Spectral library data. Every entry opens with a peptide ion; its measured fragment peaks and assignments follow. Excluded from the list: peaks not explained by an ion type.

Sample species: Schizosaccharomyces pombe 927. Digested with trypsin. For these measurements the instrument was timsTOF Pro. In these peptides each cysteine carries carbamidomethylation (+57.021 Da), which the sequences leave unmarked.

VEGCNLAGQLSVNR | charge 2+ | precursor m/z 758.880
[844.463] 100 y8+; [773.424] 94 y7+; [475.261] 42 y4+; [673.294] 30 b6+; [588.344] 26 y5+; [957.554] 25 y9+; [1071.598] 19 y10+; [1417.697] 16 y13+
[716.409] 14 y6+; [446.174] 14 b4+; [289.161] 12 y2+; [827.438] 9 y8-NH3+; [749.874] 8 precursor-H2O++; [543.190] 8 b5-NH3+; [560.211] 7 b5+
Confidence: firm

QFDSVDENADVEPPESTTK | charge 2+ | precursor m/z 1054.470
[2107.930] 100 precursor+; [759.389] 72 y7+; [888.432] 15 y8+; [662.335] 10 y6+; [478.194] 7 b4+; [1203.475] 7 b11-NH3+; [577.260] 5 b5+; [559.249] 4 b5-H2O+
[692.287] 4 b6+; [460.187] 3 b4-H2O+; [803.315] 3 b7-H2O+; [987.490] 3 y9+; [436.238] 3 y4+; [276.132] 3 b2+; [512.235] 2 PPEST internal; [870.421] 2 y8-H2O+
[1349.550] 2 b12+; [560.231] 2 b5-NH3+
Confidence: firm